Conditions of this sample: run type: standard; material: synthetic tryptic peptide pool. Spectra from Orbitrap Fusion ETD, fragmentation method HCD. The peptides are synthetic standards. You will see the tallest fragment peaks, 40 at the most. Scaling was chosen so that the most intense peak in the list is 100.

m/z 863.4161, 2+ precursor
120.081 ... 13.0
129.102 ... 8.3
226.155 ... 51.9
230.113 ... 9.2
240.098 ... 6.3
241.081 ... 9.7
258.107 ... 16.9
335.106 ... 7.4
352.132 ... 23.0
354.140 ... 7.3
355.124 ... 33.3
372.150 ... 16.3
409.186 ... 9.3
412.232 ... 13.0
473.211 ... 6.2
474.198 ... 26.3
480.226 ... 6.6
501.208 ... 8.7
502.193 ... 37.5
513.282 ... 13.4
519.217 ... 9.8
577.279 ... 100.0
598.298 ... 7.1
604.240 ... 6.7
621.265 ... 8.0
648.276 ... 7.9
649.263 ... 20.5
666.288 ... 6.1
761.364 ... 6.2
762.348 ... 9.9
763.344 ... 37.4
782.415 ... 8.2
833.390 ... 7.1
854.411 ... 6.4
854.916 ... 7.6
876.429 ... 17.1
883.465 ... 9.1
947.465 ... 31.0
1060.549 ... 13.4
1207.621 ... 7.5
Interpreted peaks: 120.081 is imm(F), 226.155 is PK internal, 230.113 is a2, 240.098 is b2-H2O, 241.081 is b2-NH3, 258.107 is b2, 352.132 is y2, 354.140 is b3-H2O, 355.124 is b3-NH3, 372.150 is b3, 409.186 is NFF internal, 412.232 is PKW internal, 480.226 is y3, 501.208 is b4-H2O, 502.193 is b4-NH3, 513.282 is y4-CH4SO, 519.217 is b4, 577.279 is y4, 648.276 is b5-H2O, 649.263 is b5-NH3, 666.288 is b5, 761.364 is b6-H2O, 762.348 is b6-NH3, 763.344 is y6, 833.390 is b7-NH3, 854.411 is precursor-H2O++, 854.916 is precursor-H2O++ 13C, 876.429 is y7, 883.465 is y8-CH4SO, 947.465 is y8, 1060.549 is y9, 1207.621 is y10
Leading candidate: QENFFIALGEPKWM[+15.9949] [almost certain, 98%]
PTMs: oxidation on M14; Mass error: -3.2 ppm; Bond coverage: 10 of 13; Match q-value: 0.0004; Termini: one end was not made by the enzyme; Residues whose order the peaks leave open: Q1-E2, G9-E10, W13-M14